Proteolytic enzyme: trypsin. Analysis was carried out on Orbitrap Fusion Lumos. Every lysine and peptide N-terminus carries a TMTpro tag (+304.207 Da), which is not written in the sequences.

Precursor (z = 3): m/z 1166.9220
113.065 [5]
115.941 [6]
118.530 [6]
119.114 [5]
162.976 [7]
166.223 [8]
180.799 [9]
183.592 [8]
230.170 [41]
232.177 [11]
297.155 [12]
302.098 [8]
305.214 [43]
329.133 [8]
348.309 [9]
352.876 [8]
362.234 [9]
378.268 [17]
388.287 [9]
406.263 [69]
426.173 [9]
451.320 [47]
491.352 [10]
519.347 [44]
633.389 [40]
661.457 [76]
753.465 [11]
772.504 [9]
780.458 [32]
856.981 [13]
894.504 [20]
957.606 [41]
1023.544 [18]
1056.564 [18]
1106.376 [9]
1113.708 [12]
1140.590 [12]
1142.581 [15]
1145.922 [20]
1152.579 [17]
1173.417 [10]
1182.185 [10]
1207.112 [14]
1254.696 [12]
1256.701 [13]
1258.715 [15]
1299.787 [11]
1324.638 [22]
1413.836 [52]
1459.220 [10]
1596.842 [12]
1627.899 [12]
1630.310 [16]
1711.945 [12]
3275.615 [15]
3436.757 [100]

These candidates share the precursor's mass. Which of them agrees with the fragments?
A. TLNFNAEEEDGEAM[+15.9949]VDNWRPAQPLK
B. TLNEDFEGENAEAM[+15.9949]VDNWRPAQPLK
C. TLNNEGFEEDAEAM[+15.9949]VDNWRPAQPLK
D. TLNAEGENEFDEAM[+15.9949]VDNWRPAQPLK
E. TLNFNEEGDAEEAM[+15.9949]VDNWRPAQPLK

Answer: E
Looking at matched b and y ions, we get 12 for A, 11 for B, 11 for C, 10 for D and 14 for E.

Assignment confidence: very high
Ions assigned: 297.155 -> int PAQ; 302.098 -> int EGD; 305.214 -> whole tag; 378.268 -> a1; 406.263 -> b1; 451.320 -> y1; 491.352 -> a2; 519.347 -> b2; 633.389 -> b3; 661.457 -> y3; 780.458 -> b4; 894.504 -> b5; 957.606 -> y6; 1023.544 -> b6; 1113.708 -> y7; 1152.579 -> b7; 1299.787 -> y8; 1324.638 -> b9; 1413.836 -> y9